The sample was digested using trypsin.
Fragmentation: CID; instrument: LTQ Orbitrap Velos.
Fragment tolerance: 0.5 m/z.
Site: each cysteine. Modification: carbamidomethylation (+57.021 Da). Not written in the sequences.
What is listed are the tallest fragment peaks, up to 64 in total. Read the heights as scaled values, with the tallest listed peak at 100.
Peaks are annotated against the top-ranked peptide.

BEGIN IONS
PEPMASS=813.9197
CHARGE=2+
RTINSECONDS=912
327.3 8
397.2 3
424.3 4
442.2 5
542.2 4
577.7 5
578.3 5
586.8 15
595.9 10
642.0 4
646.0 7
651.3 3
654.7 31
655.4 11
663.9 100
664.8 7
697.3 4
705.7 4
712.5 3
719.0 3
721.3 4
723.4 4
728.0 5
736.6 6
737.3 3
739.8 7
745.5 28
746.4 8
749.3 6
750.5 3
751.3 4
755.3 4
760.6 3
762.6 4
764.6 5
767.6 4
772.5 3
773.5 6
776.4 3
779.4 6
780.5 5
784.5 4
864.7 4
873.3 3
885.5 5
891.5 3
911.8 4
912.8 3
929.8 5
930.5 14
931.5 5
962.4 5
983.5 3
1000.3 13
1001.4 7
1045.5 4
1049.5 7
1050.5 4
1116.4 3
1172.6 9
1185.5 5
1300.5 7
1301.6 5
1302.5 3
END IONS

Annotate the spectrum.
y4 (442.2) | y5 +K[Label:13C(6)15N(2)] (578.3) | y8 +R[Label:13C(6)15N(4)]GE (930.5) | y9 +D (1045.5) | y12 2+ +PLA (663.9) | b7 (697.3) | b10 +R[Label:13C(6)15N(4)]GE (1049.5) | b11 +K[Label:13C(6)15N(2)] (1185.5) | b12 +D (1300.5) | y12-H2O 2+ (654.7) | y8 13C (931.5) | b10 13C (1050.5) | b12 13C (1301.6)

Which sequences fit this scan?
GQDPLADR[Label:13C(6)15N(4)]GEK[Label:13C(6)15N(2)]DTAK[Label:13C(6)15N(2)]
Confidence: 99%
Also possible: nothing close

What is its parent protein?
Major vault protein (MVP, Q14764), residues 430 to 444.